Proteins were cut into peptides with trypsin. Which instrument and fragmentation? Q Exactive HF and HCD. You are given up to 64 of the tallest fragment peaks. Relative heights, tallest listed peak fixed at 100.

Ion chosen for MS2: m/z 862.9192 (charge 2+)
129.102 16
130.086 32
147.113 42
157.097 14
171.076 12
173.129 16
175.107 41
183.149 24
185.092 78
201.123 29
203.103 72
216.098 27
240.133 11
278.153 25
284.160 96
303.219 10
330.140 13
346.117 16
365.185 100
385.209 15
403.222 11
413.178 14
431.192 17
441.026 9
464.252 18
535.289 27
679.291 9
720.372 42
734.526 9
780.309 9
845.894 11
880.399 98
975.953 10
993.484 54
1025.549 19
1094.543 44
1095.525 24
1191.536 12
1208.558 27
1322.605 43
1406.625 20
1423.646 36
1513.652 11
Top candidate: TTVTNNTIC[Carbamidomethyl]GQAVSMK
P(correct): 99%
Theoretical neutral mass: 1723.8233 Da | Precursor mass error: +0.3 ppm | Explained intensity: 83% | Bonds covered: 13 of 15 | Termini: one end was not made by the enzyme
Peak assignments: y3 = 365.19; y8 = 880.40; b3-H2O = 284.16; b2-H2O = 185.09; b2 = 203.10; y9 = 993.48; y10 = 1094.54; y12 = 1322.61; y7 = 720.37; y1 = 147.11; a2 = 175.11; y13 = 1423.65; y1-NH3 = 130.09; internal TV = 201.12; internal TN = 216.10; y5 = 535.29; y11 = 1208.56; y2 = 278.15; y13-NH3 = 1406.63; y4 = 464.25; internal C[Carbamidomethyl]GQ = 346.12; y1-H2O = 129.10; internal TV-CO = 173.13; b4-H2O = 385.21; internal TNN = 330.14; y11-NH3 = 1191.54; b4 = 403.22